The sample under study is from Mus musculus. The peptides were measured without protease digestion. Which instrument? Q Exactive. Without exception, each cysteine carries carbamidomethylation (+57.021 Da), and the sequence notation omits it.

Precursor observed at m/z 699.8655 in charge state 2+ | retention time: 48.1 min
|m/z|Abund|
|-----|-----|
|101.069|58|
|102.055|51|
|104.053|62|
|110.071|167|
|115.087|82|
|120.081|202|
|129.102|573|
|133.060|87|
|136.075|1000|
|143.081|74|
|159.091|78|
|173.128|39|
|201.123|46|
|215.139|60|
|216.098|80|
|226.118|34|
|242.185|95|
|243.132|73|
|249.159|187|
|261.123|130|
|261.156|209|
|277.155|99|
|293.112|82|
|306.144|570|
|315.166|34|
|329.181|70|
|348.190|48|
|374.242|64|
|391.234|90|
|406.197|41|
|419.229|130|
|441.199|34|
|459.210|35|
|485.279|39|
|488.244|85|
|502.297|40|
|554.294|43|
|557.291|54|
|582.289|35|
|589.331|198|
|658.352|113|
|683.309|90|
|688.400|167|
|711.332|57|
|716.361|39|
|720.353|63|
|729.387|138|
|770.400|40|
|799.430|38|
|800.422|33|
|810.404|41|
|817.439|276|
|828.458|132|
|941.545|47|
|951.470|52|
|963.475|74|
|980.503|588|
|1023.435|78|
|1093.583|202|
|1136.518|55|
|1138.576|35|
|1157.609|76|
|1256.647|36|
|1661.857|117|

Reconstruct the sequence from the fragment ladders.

Precursor neutral mass is 1397.716 Da (m/z 699.8655, charge state 2+).

y series, C-terminal residue first, counted from water plus a proton (19.018):
y1 133.060: +114.042 = N
y2 261.156: +128.096 = K
y3 374.242: +113.086 = L/I
y4 502.297: +128.055 = Q
y5 589.331: +87.034 = S
y6 688.400: +99.069 = V
y7 817.439: +129.039 = E
y8 980.503: +163.064 = Y
y9 1093.583: +113.080 = L/I
y10 1256.647: +163.064 = Y
Subtract the last y ion from the whole peptide (MH+): 142.08 = a gap consistent with A + A

Take a proton (1.007) as the start and read the b series from the N-terminus:
b2 143.081: +142.074 = a gap consistent with A + A
b3 306.144: +163.063 = Y
b4 419.229: +113.085 = L/I
b5 582.289: +163.060 = Y
b6 711.332: +129.043 = E
b7 810.404: +99.072 = V
b? 1138.576: +328.172 = a gap that this step does not resolve
What is left from the last b ion to MH+ less water: 242.14 = possibly E + L/I, or K + N

These singly charged ions give only part of the sequence: [142.074]YLYEVSQLKN. L = Leu or Ile.

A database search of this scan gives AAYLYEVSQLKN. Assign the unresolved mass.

Gap 142.074 -> AA (142.074)
The peptide's calculated mass is 1397.719 Da.

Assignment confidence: very strong
Fragment matches: Y immonium = 136.075 | y8 = 980.503 | b3 = 306.144 | y7 = 817.439 | y2 = 261.156 | y9 = 1093.583 | y5 = 589.331 | internal YL-CO = 249.159 | y6 = 688.400 | b4 = 419.229 | internal YL = 277.155 | internal LK = 242.185 | a4 = 391.234 | y1 = 133.060 | a2 = 115.087 | internal YE = 293.112 | internal SQ = 216.098 | b2 = 143.081 | y8-NH3 = 963.475 | internal SQL = 329.181 | y3 = 374.242 | Q immonium = 101.069 | b6 = 711.332 | E immonium = 102.055 | internal AYL = 348.190 | a5 = 554.294 | internal LYE = 406.197 | b7 = 810.404 | y4 = 502.297 | y7-H2O = 799.430 | y10 = 1256.647 | b5 = 582.289 | b10 = 1138.576 | internal VSQ = 315.166